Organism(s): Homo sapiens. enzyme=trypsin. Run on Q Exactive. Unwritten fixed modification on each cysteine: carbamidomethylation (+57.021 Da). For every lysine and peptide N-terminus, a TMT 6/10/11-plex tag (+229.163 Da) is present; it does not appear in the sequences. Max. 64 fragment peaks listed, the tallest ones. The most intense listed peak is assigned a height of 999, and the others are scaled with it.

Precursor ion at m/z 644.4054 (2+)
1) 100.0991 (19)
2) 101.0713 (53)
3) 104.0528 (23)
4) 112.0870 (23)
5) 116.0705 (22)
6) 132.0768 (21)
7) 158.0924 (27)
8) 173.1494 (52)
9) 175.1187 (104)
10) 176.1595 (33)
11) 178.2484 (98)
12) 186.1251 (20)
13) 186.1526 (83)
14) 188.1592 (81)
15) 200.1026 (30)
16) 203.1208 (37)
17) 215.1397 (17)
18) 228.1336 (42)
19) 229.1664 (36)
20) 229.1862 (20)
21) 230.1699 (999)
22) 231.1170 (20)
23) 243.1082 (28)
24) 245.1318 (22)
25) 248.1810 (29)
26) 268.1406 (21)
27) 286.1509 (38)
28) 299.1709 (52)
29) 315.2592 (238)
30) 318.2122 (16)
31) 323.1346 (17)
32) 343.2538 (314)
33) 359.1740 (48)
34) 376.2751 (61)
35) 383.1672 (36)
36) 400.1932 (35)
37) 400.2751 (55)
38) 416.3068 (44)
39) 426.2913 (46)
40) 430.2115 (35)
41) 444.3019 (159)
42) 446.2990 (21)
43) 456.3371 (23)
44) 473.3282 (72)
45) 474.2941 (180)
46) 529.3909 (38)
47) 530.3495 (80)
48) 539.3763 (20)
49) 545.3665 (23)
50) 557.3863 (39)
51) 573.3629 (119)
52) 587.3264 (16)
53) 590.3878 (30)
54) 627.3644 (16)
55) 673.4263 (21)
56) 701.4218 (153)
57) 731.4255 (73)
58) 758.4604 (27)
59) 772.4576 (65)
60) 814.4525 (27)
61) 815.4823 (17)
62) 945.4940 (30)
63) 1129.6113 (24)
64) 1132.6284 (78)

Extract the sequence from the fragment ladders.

The neutral mass of the precursor (m/z 644.4054, 2+) is 1286.796 Da.

From the C-terminus, the y series, with water plus one proton (19.018) as its origin:
y1 376.2751: +357.2573 = K(+229.16)
y2 473.3282: +97.0531 = P
y3 530.3495: +57.0213 = G
y5 731.4255: +201.0760 = possibly N + S (order not shown)
From the last y ion up to MH+: 556.38 = an unassigned stretch

b ions in order from the N-terminus, measured from a proton (1.007):
b1 343.2538: +342.2465 = L/I with the terminal +229.16
b2 444.3019: +101.0481 = T
b3 557.3863: +113.0844 = L/I
b5 758.4604: +201.0741 = possibly N + S (order not shown)
b6 815.4823: +57.0219 = G
The gap from the last b ion to the whole peptide (MH+, less water) is 454.31, which corresponds to possibly K(+229.16) + P (order not shown)

Reading, N- to C-terminus: LTL<201.0741>GPK (unresolved stretches are given as masses). L stands for leucine or isoleucine, which have the same mass.

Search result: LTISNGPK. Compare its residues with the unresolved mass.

SN weighs 201.075, for the gap of 201.0741.
Its calculated mass is 1286.796 Da, and the precursor gives 1286.796.

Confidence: 0.99
What each peak is: y1 (376.28), y2 (473.33), y3 (530.35), y5 (731.43), b1 (343.25), b2 (444.30), b3 (557.39), b5 (758.46), b6 (815.48), y4-17 (627.36), b2-18 (426.29), b3-18 (539.38), a1 (315.26), a2 (416.31), a3 (529.39), intact tag (230.17)